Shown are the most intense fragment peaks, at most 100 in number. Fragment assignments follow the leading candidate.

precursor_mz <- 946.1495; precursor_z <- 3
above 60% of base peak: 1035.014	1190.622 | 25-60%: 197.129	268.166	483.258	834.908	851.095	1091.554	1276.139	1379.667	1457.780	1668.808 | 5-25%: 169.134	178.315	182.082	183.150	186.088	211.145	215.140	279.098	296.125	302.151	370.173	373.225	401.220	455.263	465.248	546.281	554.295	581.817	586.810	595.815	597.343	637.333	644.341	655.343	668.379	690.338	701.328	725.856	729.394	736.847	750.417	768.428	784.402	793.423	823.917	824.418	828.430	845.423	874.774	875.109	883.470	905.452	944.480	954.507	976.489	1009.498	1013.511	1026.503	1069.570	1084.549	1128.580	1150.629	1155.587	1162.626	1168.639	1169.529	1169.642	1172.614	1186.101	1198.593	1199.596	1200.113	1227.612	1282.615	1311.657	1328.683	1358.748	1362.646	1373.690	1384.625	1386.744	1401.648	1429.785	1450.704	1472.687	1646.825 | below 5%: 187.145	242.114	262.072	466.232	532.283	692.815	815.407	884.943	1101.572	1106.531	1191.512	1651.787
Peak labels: none
Plausible peptides: unassigned

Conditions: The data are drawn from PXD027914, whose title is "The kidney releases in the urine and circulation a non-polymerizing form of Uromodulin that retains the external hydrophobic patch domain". organism=Homo sapiens. Recorded for this sample: method: Orbitrap Fusion Lumos, chymotrypsin digest, EThcD. Enzymatic digestion was performed using chymotrypsin. Fragmentation = HCD.